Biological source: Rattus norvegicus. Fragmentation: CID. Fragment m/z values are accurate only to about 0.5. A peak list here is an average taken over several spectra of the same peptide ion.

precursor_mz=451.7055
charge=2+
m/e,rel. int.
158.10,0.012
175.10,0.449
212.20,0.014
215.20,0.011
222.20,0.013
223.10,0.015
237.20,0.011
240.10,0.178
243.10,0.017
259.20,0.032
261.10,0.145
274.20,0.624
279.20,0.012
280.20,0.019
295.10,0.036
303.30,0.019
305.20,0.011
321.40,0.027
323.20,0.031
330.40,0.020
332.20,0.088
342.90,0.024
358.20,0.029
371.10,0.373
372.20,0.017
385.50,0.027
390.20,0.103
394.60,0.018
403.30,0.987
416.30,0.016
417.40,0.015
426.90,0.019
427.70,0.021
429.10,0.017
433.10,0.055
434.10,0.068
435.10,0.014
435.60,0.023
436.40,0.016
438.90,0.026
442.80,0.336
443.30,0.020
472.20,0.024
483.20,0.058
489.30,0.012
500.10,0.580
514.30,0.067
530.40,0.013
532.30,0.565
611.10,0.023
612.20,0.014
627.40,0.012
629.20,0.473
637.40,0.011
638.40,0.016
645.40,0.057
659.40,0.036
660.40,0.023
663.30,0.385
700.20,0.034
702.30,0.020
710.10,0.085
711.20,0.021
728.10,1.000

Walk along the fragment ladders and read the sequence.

A neutral mass of 901.396 Da follows from the precursor at m/z 451.7055 with charge 2+.

y ladder, starting at 19.018 for water plus a proton, read from the C-terminus:
y1 175.10: +156.08 = R
y2 274.20: +99.10 = V
y3 403.30: +129.10 = E
y4 532.30: +129.00 = E
y5 663.30: +131.00 = M
MH+ minus the last y ion: 239.10 = a gap that this step does not resolve

Starting from a proton (1.007), the b series reads from the N-terminus:
b ion 240.10: +239.09 = a gap that this step does not resolve
b ion 371.10: +131.00 = M
b ion 500.10: +129.00 = E
b ion 629.20: +129.10 = E
Last b -> MH+ - H2O (whole peptide): 255.19 = a gap that may be R + V (this step gives no order)

Sequence with mass gaps: {239.09}MEEVR.

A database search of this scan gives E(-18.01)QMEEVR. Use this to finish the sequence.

239.09: E(-18.01)Q, 239.091 by calculation
Its calculated mass is 901.396 Da, and the precursor gives 901.396.

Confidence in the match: confident
Peak annotations: y(1) (175.10), y(2) (274.20), y(3) (403.30), y(4) (532.30), y(5) (663.30), y(5)++ (332.20), b(2) (240.10), b(3) (371.10), b(4) (500.10), b(5) (629.20), y(4)-H2O (514.30), b(4)-NH3 (483.20), b(5)-H2O (611.10), a(4) (472.20), precursor-H2O++ (442.80), b(3) isotope (372.20)